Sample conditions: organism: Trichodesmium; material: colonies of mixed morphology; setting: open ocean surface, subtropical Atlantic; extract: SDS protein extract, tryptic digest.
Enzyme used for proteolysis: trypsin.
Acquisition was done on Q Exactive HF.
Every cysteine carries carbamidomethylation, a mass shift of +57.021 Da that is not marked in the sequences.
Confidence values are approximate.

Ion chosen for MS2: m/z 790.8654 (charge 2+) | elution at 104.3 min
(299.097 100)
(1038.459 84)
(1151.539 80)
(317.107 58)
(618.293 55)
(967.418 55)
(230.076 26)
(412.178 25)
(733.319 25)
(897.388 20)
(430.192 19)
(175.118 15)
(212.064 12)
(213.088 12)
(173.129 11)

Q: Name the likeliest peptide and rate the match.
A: DNSIIAAYDQSNNR [secure, 99%]

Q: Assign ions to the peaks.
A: 175.118: y1 +R, 618.293: y5, 733.319: y6 +D, 967.418: y8 +AY, 1038.459: y9 +A, 1151.539: y10 +I, 230.076: b2 +DN, 317.107: b3 +S, 430.192: b4 +I, 212.064: b2-H2O, 299.097: b3-H2O, 412.178: b4-H2O

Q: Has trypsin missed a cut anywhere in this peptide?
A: The peptide contains none.

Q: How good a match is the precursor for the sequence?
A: m/z calculated: 790.8686. Resulting error: -4.1 ppm.